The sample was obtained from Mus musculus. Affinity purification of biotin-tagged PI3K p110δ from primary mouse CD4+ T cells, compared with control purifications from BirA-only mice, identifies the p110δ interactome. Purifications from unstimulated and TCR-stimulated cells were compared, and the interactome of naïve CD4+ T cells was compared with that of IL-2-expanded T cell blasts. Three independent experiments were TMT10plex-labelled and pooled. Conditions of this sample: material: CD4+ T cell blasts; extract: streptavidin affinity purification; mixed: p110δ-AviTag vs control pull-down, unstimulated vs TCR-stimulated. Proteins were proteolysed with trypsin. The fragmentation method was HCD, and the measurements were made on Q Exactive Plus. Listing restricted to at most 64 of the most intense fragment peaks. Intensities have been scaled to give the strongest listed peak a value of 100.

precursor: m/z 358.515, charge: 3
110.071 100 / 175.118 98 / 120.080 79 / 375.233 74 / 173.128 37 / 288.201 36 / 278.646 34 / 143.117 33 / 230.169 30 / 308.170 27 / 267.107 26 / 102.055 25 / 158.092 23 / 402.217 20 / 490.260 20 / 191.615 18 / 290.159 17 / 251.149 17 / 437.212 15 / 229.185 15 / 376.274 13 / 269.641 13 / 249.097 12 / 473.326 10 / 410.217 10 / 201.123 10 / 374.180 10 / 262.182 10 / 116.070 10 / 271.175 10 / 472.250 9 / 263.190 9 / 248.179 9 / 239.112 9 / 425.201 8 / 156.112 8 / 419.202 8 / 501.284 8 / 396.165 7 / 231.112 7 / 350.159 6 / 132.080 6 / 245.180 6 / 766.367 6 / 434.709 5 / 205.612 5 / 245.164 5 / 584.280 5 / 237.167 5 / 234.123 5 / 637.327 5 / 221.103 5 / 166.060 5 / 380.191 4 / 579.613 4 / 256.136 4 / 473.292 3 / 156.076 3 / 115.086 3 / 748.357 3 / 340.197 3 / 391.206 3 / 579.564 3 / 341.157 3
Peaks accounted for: {"immonium H": 110.071, "y1": 175.118, "immonium F": 120.080, "y3": 375.233, "internal SL-28": 173.128, "y2": 288.201, "a2": 143.117, "b3": 308.170, "internal HE": 267.107, "immonium E": 102.055, "y1-17": 158.092, "y4": 490.260, "b3-18": 290.159, "internal LH": 251.149, "b4": 437.212, "internal HE-18": 249.097, "internal SL": 201.123, "y2-17": 271.175, "y4-18": 472.250, "internal HE-28": 239.112, "b4-18": 419.202, "b6^2": 350.159, "y6": 766.367, "b5": 584.280, "y5": 637.327, "internal LHE": 380.191, "y6-18": 748.357}
Rank 1: GLHEFDSLR [99%]
Mods: none
Calculated mass: 1072.5302 Da
Matched intensity: 69%
Cleavages seen: 6 of 8
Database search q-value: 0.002
Neutral mass: 1072.523 Da
Order taken from the database: G1-H3